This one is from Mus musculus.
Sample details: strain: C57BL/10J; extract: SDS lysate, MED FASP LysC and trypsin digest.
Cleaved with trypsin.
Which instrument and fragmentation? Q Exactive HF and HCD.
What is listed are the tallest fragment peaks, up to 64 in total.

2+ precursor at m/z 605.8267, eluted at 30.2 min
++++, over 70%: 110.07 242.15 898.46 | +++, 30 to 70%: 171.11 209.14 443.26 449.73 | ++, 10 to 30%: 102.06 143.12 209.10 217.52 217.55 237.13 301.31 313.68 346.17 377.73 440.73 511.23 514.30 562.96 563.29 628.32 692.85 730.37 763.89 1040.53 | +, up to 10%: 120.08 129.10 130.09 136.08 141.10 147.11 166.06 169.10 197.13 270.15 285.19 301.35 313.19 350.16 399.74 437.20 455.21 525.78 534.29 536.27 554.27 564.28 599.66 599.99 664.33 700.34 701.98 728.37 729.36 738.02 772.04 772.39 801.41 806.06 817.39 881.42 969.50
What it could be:
- AVAAPATDAPQAK (99%)
Calculated mass: 1209.6354 Da; Matched intensity: 39%; Backbone bonds with an ion: 8 of 12; Source protein: Neural cell adhesion molecule 1 (Ncam1, P13595); Location: 962-974; Organism: Mus musculus; Cleavage: one end was not made by the enzyme; Residues whose order the peaks leave open: A1-V2, T7-D8, P10-A12
Fragment annotation:
y1-H2O: 129.10
y1-NH3: 130.09
a2: 143.12
y1: 147.11
b2: 171.11
b3: 242.15
int PAT: 270.15
a4: 285.19
b4: 313.19
y9-H2O^2: 440.73
y4: 443.26
y9^2: 449.73
y5: 514.30
y7: 730.37
y8: 801.41
y9-NH3: 881.42
y9: 898.46
y10: 969.50
y11: 1040.53